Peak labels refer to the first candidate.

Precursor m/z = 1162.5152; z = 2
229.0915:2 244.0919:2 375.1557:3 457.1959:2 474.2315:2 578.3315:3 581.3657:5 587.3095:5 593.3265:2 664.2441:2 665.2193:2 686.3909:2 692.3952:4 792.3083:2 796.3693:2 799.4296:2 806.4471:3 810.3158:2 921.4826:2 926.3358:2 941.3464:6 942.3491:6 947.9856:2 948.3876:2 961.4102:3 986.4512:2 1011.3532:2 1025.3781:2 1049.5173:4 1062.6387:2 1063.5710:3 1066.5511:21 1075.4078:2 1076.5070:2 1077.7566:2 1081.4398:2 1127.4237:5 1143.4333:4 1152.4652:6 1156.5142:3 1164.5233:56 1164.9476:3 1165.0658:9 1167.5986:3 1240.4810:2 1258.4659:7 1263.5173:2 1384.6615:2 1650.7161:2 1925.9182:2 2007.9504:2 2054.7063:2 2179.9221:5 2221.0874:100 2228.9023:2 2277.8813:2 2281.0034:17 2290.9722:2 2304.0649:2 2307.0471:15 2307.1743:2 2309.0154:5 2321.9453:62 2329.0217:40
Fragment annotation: y3 +NNQ (375.1557); y4 +V (474.2315); y5 +I (587.3095); y6 +V (686.3909); y10 (1066.5511); y11 +T (1167.5986); b6 (664.2441); b8 +NY (941.3464); b11 +SET (1258.4659); y2-NH3 (244.0919); y4-NH3 (457.1959); y10-NH3 (1049.5173); b9-NH3 (1011.3532); b11-H2O (1240.4810); b8 iso1 (942.3491)
Hits:
1. DAMMSQNYSETPGPEVIVNNQ (0.90)
Molecular formula: C96H150N26O37S2 | Monoisotopic mass: 2323.0097 Da | Precursor error: +2.7 ppm | Peptide ends: one end was not made by the enzyme

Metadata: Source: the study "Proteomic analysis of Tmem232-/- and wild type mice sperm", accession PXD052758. Species: Mus musculus. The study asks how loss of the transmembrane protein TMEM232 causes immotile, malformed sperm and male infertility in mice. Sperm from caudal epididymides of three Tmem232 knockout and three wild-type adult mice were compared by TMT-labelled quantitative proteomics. Experimental condition: material: sperm from caudal epididymis; time: 8 weeks old; multiplexed genotypes: Tmem232 knockout and wild type. Digest: trypsin. The spectra were recorded on timsTOF Pro. The peak lists were processed by MaxQuant, which moves fragments of known charge to their 1+ m/z.